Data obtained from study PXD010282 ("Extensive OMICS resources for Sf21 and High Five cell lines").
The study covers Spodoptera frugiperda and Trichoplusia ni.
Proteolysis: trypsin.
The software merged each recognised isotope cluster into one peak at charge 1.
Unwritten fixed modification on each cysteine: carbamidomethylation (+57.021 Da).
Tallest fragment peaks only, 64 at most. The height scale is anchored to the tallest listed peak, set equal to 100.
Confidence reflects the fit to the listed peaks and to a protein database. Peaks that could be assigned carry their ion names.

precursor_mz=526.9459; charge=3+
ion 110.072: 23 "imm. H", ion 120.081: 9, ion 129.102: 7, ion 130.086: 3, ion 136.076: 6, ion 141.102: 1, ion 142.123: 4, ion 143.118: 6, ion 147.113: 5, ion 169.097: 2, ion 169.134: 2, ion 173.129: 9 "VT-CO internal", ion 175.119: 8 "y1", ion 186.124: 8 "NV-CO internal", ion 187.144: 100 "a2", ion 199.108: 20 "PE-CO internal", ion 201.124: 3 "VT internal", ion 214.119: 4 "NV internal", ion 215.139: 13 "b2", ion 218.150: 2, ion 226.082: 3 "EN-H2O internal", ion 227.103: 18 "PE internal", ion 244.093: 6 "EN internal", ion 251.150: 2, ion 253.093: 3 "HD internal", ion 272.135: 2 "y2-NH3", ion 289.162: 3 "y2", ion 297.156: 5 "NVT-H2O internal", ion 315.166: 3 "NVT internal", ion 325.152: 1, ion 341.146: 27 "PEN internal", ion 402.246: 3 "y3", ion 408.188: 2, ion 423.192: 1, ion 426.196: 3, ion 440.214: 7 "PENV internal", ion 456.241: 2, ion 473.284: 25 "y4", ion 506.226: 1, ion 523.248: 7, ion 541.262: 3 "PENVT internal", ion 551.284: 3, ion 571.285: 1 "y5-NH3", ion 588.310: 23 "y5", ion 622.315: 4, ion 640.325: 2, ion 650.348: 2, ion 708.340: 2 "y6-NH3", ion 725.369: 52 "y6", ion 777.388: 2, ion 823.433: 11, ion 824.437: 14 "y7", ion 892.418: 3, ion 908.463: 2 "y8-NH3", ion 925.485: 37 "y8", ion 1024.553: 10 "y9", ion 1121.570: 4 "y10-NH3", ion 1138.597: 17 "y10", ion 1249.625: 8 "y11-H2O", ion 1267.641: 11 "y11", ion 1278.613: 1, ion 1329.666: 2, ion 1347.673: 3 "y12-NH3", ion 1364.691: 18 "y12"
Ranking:
1. TLPENVTVHDALNR, probability 99%
Chemical formula: C67H111N21O23; Monoisotopic mass: 1577.8162 Da; Mass error: -0.2 ppm; Backbone bonds with an ion: 12 of 13; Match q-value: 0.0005; Specificity: one end was not made by the enzyme; Order not fixed by the main ion series: T1-L2